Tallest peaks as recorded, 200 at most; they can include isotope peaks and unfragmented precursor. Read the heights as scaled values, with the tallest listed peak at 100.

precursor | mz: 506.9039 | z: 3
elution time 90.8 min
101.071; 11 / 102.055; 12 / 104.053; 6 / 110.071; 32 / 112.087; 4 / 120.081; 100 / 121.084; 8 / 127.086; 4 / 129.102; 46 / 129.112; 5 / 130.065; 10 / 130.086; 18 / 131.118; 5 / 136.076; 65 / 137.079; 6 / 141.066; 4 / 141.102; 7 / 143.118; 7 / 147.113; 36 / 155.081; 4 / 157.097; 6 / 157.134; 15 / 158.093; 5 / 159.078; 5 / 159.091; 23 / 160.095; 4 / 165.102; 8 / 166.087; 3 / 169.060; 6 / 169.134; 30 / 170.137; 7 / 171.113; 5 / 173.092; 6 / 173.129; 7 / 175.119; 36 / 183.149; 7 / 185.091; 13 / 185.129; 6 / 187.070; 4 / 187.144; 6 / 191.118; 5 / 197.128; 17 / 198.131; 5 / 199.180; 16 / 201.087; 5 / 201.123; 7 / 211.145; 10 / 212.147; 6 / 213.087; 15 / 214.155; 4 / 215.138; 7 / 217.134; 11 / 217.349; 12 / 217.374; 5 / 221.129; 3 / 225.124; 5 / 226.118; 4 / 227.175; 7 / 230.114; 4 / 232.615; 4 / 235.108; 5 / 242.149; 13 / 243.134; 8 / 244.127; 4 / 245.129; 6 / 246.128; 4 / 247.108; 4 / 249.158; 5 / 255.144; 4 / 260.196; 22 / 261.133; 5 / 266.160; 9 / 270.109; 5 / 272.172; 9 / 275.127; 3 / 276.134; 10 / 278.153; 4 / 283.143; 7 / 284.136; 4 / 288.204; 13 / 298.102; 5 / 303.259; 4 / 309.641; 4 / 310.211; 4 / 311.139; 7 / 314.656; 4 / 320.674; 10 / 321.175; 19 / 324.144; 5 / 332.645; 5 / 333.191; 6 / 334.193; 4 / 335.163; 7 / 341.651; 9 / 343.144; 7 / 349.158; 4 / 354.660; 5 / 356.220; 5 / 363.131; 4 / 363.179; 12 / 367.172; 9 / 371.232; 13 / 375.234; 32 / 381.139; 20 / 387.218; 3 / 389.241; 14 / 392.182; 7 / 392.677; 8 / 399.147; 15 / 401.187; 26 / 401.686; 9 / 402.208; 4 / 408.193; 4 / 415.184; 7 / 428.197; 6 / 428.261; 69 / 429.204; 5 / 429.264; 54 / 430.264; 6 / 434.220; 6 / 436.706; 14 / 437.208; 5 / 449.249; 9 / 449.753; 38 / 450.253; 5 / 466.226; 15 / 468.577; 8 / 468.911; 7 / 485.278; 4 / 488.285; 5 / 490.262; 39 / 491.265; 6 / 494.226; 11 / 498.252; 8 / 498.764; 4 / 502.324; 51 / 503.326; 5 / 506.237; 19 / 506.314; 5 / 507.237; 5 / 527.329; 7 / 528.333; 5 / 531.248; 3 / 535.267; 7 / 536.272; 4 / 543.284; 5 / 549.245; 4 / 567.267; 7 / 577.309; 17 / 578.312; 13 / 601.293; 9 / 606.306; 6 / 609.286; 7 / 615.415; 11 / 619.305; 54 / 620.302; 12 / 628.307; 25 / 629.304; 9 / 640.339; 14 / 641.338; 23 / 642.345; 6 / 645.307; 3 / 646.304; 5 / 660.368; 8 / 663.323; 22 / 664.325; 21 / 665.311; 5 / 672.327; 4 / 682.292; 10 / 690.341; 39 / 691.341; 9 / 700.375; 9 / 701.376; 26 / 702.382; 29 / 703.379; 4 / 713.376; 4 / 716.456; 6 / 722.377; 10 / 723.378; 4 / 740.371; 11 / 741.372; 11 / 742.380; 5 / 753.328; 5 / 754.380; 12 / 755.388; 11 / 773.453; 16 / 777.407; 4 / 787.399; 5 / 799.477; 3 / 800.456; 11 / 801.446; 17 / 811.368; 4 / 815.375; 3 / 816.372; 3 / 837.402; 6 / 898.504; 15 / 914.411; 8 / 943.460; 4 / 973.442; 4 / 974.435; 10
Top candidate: HKWN[Deamidated]DFAEDSLR (0.95)
Mods: deamidation on N4; Monoisotopic mass: 1517.6899 Da; Matched intensity: 22%; Cleavages seen: 9 of 11; Species: Homo sapiens; Measured neutral mass: 1517.690 Da; Order not fixed by the main ion series: H1-K2, W3-N4
Annotation: 102.055 is imm(E); 110.071 is imm(H); 112.087 is imm(R-NH3); 120.081 is imm(F); 121.084 is imm(F) M+1; 129.112 is imm(R); 158.093 is y1-NH3; 159.091 is imm(W); 160.095 is imm(W) M+1; 175.119 is y1; 266.160 is b2; 284.136 is b4^2; 288.204 is y2; 332.645 is b5-H2O^2; 341.651 is b5^2; 375.234 is y3; 415.184 is b6^2; 490.262 is y4; 491.265 is y4 M+1; 567.267 is b4; 601.293 is y5-H2O; 619.305 is y5; 672.327 is y6-H2O; 682.292 is b5; 690.341 is y6; 691.341 is y6 M+1; 837.402 is y7

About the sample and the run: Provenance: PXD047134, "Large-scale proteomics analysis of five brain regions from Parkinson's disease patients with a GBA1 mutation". Organism: Homo sapiens. Recorded for this sample: material: brain tissue; clinical group: idiopathic Parkinson's disease. Digestion of the proteins employed trypsin. Note that the data were acquired on Q Exactive HF with HCD fragmentation.